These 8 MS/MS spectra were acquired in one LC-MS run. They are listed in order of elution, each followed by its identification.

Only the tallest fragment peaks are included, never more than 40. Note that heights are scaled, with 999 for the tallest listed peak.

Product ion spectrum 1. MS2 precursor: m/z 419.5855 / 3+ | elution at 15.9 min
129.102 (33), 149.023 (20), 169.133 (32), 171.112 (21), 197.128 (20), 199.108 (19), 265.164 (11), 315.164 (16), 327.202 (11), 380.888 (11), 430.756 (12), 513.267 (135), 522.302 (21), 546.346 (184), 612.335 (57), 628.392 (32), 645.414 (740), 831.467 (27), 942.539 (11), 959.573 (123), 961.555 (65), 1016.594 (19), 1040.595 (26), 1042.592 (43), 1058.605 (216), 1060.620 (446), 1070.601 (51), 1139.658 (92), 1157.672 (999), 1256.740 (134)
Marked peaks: y5 = 645.414, y8 +KAD = 959.573, y9 +T = 1060.620, y10 +P = 1157.672, b2 +VP = 197.128, b6 = 612.335, b10 = 1139.658, y5-NH3 = 628.392, y8-NH3 = 942.539, y9-NH3++ = 522.302, a2 = 169.133, parent = 1256.740, internal-PT-CO = 171.112, internal-PT = 199.108, internal-KAD = 315.164, internal-PTK = 327.202, internal-PTKAD = 513.267
Sequence: VPTKADKRRSV
Certainty: 99%
Calculated mass: 1255.7361 Da | Bonds covered: 5 of 10 | From protein: Mast/stem cell growth factor receptor Kit (KIT, P10721) | Position in protein: 732-742

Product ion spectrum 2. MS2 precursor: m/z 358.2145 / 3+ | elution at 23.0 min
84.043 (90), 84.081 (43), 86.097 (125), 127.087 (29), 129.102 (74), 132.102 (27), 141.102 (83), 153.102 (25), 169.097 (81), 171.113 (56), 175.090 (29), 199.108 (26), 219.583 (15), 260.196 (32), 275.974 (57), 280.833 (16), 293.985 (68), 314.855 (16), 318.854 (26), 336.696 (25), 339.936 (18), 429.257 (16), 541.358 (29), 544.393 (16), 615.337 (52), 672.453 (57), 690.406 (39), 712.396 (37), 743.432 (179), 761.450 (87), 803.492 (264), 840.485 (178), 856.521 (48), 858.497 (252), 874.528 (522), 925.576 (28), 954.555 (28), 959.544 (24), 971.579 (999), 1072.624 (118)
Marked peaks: y1 +L = 132.102, y2 +K = 260.196, y4 +RK = 544.393, y5 +Q = 672.453, y6 +M = 803.492, y7 +A = 874.528, y8 +P = 971.579, b2 +TP = 199.108, y7-NH3++ = 429.257, y8-NH3 = 954.555, a2 = 171.113, parent = 1072.624, internal-PA-CO = 141.102, internal-PA = 169.097, internal-QRKK = 541.358, internal-PAMQRK = 712.396, immonium Q-NH3 = 84.043, immonium K-NH3 = 84.081, immonium L/I = 86.097
Sequence: TPAMQRKKL
Certainty: 99%
Calculated mass: 1071.6223 Da | Bonds covered: 7 of 8 | From protein: ATP-binding cassette sub-family F member 2 (ABCF2, Q9UG63) | Position in protein: 218-226

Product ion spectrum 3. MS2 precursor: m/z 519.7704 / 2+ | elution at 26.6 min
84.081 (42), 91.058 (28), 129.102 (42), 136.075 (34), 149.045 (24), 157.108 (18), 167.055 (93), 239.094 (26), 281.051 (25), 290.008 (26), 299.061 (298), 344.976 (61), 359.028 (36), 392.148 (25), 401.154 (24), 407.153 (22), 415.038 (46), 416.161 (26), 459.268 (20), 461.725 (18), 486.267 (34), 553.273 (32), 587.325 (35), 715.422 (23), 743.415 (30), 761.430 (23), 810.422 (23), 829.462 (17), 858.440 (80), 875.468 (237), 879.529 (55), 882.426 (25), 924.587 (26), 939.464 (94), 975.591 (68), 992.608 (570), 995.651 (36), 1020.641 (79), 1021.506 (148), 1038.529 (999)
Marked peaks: y4 = 553.273, y7 +SIE = 882.426, b4 = 486.267, b6 +TR = 743.415, a6 = 715.422, parent = 1038.529, immonium Y = 136.075
Sequence: RSIETRNY
Certainty: 90%
Calculated mass: 1037.5254 Da | Bonds covered: 3 of 7 | From protein: Protein transport protein Sec31A (SEC31A, O94979) | Position in protein: 1175-1182

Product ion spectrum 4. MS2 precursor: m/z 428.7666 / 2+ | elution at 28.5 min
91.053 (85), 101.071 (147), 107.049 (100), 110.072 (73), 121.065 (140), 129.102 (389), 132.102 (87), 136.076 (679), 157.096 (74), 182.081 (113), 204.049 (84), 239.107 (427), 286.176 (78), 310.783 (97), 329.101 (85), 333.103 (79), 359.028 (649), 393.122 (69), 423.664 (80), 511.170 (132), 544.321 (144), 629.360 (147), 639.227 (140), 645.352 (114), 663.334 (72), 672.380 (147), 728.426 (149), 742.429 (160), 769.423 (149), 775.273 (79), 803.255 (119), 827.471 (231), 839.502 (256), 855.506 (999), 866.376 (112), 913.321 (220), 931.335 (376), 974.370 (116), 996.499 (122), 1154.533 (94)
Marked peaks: y1 +L = 132.102, y3 +PG = 286.176, y7 = 629.360, y8 +V = 728.426
Sequence: KVKASGPGL
Certainty: 90%
Calculated mass: 855.5178 Da | Bonds covered: 4 of 8 | From protein: Filamin-A (FLNA, P21333) | Position in protein: 1547-1555

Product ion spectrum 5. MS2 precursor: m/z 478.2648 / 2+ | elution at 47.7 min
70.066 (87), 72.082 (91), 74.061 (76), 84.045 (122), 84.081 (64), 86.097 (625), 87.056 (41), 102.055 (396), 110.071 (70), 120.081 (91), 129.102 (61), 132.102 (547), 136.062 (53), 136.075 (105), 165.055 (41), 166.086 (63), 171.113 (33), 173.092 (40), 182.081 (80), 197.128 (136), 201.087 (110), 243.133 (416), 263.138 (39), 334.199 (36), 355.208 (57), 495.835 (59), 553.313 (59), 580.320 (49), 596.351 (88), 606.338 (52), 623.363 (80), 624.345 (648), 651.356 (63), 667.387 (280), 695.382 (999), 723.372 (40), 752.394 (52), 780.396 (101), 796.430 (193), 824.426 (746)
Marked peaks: y1 +L = 132.102, b3 +TPR = 355.208, b5 +PT = 553.313, b6 +A = 624.345, b7 +A = 695.382, b8 +E = 824.426, y2-H2O = 243.133, b6-H2O = 606.338, a1 = 74.061, a2 = 171.113, a6 = 596.351, a7 = 667.387, a8 = 796.430, internal-TA = 173.092, internal-AE = 201.087, immonium P = 70.066, immonium E-H2O = 84.045, immonium L/I = 86.097, immonium E = 102.055
Sequence: TPRPTAAEL
Certainty: 99%
Calculated mass: 954.5134 Da | Bonds covered: 5 of 8 | From protein: Extended synaptotagmin-1 (ESYT1, Q9BSJ8) | Position in protein: 769-777

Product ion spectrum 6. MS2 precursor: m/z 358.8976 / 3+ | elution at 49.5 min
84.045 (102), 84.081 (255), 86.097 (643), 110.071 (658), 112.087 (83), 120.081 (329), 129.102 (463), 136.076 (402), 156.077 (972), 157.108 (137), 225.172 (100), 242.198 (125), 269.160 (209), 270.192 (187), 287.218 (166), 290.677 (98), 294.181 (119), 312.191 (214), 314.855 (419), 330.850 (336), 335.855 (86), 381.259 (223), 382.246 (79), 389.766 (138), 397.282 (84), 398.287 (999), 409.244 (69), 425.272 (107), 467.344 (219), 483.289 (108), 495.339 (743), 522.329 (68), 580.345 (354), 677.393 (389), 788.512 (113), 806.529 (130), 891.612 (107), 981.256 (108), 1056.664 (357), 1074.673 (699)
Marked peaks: y1 +H = 156.077, y2 +I = 269.160, y3 +L = 382.246, y4 +T = 483.289, y5 +P = 580.345, y5++ = 290.677, y6 +P = 677.393, b2 +RL = 270.192, b3 +K = 398.287, b4 +P = 495.339, b7 +PTL = 806.529, b3-NH3 = 381.259, b7-H2O = 788.512, a2 = 242.198, a4 = 467.344, parent = 1074.673, internal-PTL-H2O = 294.181, internal-PTL = 312.191, internal-PPTL = 409.244, internal-PTLI = 425.272, internal-PPTLI = 522.329, immonium K-NH3 = 84.081, immonium L/I = 86.097, immonium H = 110.071, immonium R-NH3 = 112.087
Sequence: RLKPPTLIH
Certainty: 99%
Calculated mass: 1073.6709 Da | Bonds covered: 7 of 8 | From protein: Ran-binding protein 3 (RANBP3, Q9H6Z4) | Position in protein: 143-151

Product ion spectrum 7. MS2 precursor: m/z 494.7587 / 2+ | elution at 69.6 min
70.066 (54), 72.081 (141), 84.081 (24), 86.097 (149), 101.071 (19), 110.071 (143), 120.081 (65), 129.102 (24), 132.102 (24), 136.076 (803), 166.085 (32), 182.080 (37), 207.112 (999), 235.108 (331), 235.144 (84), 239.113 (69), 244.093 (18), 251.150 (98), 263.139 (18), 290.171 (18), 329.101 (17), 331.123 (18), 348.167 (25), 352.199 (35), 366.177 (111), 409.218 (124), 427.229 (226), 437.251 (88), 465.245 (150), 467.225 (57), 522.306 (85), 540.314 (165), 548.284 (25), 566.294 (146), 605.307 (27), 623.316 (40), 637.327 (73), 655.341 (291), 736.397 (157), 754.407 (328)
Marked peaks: y1 +L = 132.102, y3 +TG = 290.171, y4 +H = 427.229, y5 +I = 540.314, y6 +D = 655.341, y7 +V = 754.407, b2 +AY = 235.108, y4-H2O = 409.218, y5-H2O = 522.306, y6-H2O = 637.327, y7-H2O = 736.397, a2 = 207.112, internal-YV-CO = 235.144, internal-HT = 239.113, internal-IH = 251.150, internal-YV = 263.139, internal-IHT = 352.199, internal-DIH = 366.177, internal-VDIH = 465.245, internal-DIHT = 467.225, immonium V = 72.081, immonium L/I = 86.097, immonium H = 110.071, immonium Y = 136.076
Sequence: AYVDIHTGL
Certainty: 99%
Calculated mass: 987.5025 Da | Bonds covered: 6 of 8 | From protein: Pyrroline-5-carboxylate reductase 3 (PYCR3, Q53H96) | Position in protein: 168-176

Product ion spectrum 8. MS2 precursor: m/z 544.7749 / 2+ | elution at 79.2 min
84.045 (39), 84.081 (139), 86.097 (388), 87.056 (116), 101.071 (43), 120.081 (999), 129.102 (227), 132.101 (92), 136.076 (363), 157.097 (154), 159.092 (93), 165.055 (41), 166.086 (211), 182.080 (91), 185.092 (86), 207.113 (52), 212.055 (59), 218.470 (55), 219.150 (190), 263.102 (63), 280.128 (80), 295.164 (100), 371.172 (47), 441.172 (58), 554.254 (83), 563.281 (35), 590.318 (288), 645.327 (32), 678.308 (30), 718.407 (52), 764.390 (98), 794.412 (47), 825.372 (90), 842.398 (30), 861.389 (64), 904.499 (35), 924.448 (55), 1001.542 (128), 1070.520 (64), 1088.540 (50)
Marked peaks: y1 +F = 166.086, y2 +N = 280.128, y7 = 842.398, y2-NH3 = 263.102, y7-NH3 = 825.372, b6-NH3 = 645.327, a2 = 219.150, parent = 1088.540, immonium E-H2O = 84.045, immonium K-NH3 = 84.081, immonium N = 87.056, immonium F = 120.081
Sequence: VFKAESFNF
Certainty: 90%
Calculated mass: 1087.5338 Da | Bonds covered: 3 of 8 | From protein: tRNA pseudouridine synthase Pus10 (PUS10, Q3MIT2) | Position in protein: 329-337
Probable co-eluting peptide: SPWKPPTYL/2 at m/z 544.79, with y1 = 132.101, b2 = 185.092, y2 = 295.164, b3 = 371.172, y5 = 590.318, y7 = 904.499, y8 = 1001.542

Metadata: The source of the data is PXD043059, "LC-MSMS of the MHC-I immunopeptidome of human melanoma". The biological material was derived from Homo sapiens. Sample details: extract: MHC class I immunoprecipitated peptides. Protease treatment was omitted before the peptides were measured. Instrument for these spectra: orbitrap.